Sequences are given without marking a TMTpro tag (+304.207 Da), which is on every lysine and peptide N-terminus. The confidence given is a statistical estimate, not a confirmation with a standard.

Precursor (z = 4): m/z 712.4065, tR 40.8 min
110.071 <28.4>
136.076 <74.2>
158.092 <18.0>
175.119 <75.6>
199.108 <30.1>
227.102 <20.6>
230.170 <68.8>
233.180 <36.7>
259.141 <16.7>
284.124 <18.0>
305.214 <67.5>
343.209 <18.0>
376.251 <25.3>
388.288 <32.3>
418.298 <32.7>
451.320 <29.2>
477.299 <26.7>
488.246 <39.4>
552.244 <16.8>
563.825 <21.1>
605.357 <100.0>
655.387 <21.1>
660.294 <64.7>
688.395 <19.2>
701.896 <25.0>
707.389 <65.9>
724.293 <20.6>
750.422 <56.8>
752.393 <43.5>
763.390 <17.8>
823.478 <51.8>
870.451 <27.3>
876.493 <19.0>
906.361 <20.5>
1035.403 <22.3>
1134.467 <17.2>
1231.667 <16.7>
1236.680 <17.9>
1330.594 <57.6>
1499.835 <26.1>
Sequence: IKVAKPVVEMDGDEM(+15.99)TR (prob. 0.90)
Chemical formula: C105[13C]21H215N25[15N]6O37S2 | Calculated mass: 2845.5863 Da | Mass error: +3.7 ppm | Bond coverage: 4 of 16 | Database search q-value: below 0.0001 | From protein: Isocitrate dehydrogenase [NADP], mitochondrial (IDH2, P48735) | Protein's organism: Homo sapiens | Residues whose order the peaks leave open: K2-D11, G12-D13, E14-T16
Ions assigned: {"y1-17": 158.092, "y1": 175.119, "y2-17": 259.141, "tag ion": 305.214, "b1": 418.298, "y4-64": 488.246, "y4": 552.244, "y6-64": 660.294, "y6": 724.293, "y8-64": 906.361, "y9-64": 1035.403, "y10-64": 1134.467, "y12-64": 1330.594}

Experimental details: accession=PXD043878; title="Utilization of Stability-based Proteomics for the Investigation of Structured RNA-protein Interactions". Species of origin: Homo sapiens. Recorded for this sample: strain: LNCaP; material: nuclear lysate. The peptides result from digestion with trypsin. The mass spectrometer used was Orbitrap Exploris 480, with HCD as the fragmentation method.